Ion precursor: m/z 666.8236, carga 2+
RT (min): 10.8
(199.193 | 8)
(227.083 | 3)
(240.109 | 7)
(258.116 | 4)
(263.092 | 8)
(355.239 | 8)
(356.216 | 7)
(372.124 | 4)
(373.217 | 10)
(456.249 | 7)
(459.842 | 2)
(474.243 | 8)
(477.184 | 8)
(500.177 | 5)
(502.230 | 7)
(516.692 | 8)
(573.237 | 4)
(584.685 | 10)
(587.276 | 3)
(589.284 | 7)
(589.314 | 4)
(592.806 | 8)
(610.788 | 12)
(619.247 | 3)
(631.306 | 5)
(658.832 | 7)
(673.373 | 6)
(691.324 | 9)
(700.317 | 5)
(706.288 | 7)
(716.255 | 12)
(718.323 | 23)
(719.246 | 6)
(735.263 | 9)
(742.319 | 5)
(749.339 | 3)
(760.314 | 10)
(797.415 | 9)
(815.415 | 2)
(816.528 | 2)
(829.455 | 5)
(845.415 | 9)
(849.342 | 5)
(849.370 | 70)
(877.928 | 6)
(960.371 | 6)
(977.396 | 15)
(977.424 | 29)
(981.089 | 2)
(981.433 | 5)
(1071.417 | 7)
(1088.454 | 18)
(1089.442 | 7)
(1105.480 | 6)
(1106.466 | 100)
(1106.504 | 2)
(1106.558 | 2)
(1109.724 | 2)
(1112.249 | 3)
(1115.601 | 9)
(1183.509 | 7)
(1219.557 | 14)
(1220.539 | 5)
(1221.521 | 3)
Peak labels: 589.284 y5 | 718.323 y6 | 849.370 y7 | 977.424 y8 | 1106.466 y9 | 1219.557 y10 | 356.216 b3 | 700.317 y6-H2O | 1088.454 y9-H2O | 1089.442 y9-NH3 | 502.230 int(LEQM)
Peptide call: ILEQMEESPEK
Confidence: 0.99
Other candidates: none close
Mods: none
Molecular formula: C56H93N13O22S
Theoretical neutral mass: 1331.6279 Da
Mass error: +3.6 ppm
Cleavages seen: 6 of 10
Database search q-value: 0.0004
Observed mass: 1331.633 Da
Residues whose order the peaks leave open: E7-K11

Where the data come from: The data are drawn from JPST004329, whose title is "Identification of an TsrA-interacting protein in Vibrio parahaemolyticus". Sample conditions: organism: Vibrio parahaemolyticus; strain: RIMD2210633. The enzyme used for digestion was trypsin.